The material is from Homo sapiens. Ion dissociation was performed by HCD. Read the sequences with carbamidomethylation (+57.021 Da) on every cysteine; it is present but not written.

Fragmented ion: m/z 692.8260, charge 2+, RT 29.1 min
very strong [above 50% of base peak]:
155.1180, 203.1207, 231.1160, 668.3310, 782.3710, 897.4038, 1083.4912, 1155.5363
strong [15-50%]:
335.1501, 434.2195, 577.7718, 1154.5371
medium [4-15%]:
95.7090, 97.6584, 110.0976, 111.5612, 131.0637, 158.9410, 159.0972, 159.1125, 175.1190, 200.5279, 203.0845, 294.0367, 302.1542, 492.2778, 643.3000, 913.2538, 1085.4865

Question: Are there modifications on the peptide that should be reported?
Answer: No, there is none to report.

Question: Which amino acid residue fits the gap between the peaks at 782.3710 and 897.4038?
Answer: Between the peaks lies a gap of 115.0328, matching aspartate (D), for which the residue mass is 115.0269.

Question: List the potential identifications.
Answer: VMASVDNPHVCR (prob. 0.99)

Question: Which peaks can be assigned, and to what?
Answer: 175.12 is y1; 203.08 is MA internal; 203.12 is a2; 231.12 is b2; 302.15 is b3; 335.15 is y2; 434.22 is y3; 577.77 is y10²⁺; 643.30 is y11²⁺; 668.33 is y5; 782.37 is y6; 897.40 is y7; 1083.49 is y9; 1154.54 is y10; 1155.54 is y10+i